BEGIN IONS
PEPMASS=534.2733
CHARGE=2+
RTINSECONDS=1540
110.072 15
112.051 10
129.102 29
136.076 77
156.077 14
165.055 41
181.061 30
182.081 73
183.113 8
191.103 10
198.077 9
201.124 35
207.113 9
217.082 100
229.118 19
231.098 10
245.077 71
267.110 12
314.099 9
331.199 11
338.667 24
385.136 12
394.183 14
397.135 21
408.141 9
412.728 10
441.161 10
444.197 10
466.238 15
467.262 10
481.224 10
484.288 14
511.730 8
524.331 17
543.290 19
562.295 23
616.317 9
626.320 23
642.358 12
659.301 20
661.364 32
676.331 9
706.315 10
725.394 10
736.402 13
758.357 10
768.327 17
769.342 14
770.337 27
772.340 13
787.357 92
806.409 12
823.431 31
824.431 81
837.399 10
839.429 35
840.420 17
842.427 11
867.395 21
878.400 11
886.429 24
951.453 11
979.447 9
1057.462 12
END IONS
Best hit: VENVKSQTY (prob. 99%)
Modifications: none; Chemical formula: C46H74N12O17; Precursor error: +2.4 ppm; Intensity explained: 20%; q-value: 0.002; From protein: Receptor-type tyrosine-protein phosphatase N2 (PTPRN2, Q92932); Precursor neutral mass: 1066.532 Da; Order not shown by the fragments: V1-E2, K5-T8
Peak identities: imm. Y (136.08) | y1 (182.08) | a2 (201.12) | b2 (229.12) | y5 (626.32) | y6 (725.39) | y7 (839.43) | y8-NH3 (951.45)
Probable co-eluting peptide: DESAKQQVY, charge 2, m/z 534.25; its peaks: b2 (245.08) | b6 (659.30) | y6 (736.40) | b7 (787.36) | y7 (823.43) | b8 (886.43)

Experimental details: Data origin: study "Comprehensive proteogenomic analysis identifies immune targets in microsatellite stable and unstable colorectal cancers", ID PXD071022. The sample comes from Homo sapiens. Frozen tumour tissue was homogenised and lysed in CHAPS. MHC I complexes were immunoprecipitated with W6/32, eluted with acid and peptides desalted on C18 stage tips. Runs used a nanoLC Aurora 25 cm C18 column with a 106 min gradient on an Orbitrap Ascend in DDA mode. The sample: material: primary tumor tissue (large intestine); clinical group: colorectal adenocarcinoma; extract: HLA class I peptides (W6/32 immunoprecipitation). The workflow contained no protease digestion step. Run on Orbitrap Ascend.